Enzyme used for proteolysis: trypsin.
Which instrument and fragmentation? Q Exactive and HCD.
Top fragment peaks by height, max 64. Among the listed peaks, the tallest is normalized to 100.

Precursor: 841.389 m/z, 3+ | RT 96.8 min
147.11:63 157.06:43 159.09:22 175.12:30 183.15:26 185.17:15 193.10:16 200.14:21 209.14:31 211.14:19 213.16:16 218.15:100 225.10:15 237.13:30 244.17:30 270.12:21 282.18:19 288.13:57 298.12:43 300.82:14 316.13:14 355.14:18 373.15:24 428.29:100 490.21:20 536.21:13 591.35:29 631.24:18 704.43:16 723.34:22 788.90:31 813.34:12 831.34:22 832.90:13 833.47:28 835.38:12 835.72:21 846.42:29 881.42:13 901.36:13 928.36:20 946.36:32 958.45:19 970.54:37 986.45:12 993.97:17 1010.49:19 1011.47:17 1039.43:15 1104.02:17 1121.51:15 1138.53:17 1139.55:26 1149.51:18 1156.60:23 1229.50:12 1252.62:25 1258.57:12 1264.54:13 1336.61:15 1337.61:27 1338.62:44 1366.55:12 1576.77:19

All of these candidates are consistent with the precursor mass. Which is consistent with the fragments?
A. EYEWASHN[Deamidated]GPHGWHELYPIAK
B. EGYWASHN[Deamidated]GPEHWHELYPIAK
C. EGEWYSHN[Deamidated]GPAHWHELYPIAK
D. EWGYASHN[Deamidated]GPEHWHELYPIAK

Answer: D

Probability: 0.98
Ion assignments:
ion	m/z
y1 +K	147.11
y2 +A	218.15
y4 +PI	428.29
y5 +Y	591.35
y6 +L	704.43
y7 +E	833.47
y8 +H	970.54
y9 +W	1156.60
y13	1576.77
y13++	788.90
y14++ +N[Deamidated]	846.42
y16++ +SH	958.45
y17++ +A	993.97
y19++ +GY	1104.02
b2 +EW	316.13
b3 +G	373.15
b4 +Y	536.21
b7 +ASH	831.34
b8 +N[Deamidated]	946.36
b11 +GPE	1229.50
b12 +H	1366.55
y2-H2O	200.14
b2-H2O	298.12
b3-H2O	355.14
b7-H2O	813.34
b8-H2O	928.36
b15-NH3++	901.36
b17-NH3++	1039.43
a2	288.13
parent-H2O+++	835.38
parent-NH3+++	835.72
int PI-CO	183.15
int PI	211.14
int SH	225.10
int PIA	282.18
imm. W	159.09